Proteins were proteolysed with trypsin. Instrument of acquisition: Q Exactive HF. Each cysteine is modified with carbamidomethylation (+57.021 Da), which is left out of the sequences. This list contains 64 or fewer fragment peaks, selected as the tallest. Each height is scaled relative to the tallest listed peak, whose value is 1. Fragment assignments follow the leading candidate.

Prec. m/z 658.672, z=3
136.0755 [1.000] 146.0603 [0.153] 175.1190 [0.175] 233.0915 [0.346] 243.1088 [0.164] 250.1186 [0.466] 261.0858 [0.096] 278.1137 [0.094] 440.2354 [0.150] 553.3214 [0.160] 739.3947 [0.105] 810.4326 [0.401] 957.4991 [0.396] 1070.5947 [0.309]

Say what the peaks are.
| m/z | ion |
|---|---|
| 136.0755 | imm Y |
| 175.1190 | y1 |
| 243.1088 | GGQ internal |
| 250.1186 | a2 |
| 261.0858 | b2-NH3 |
| 278.1137 | b2 |
| 440.2354 | y3 |
| 553.3214 | y4 |
| 739.3947 | y5 |
| 810.4326 | y6 |
| 957.4991 | y7 |
| 1070.5947 | y8 |

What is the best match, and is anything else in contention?
NYDGVGGQLLFAWLHQR, probability 0.99

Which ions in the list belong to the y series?
y1, y3, y4, y5, y6, y7 and y8.

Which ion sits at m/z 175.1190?
The ion y1 accounts for m/z 175.1190: the last residue (R), charge 1+.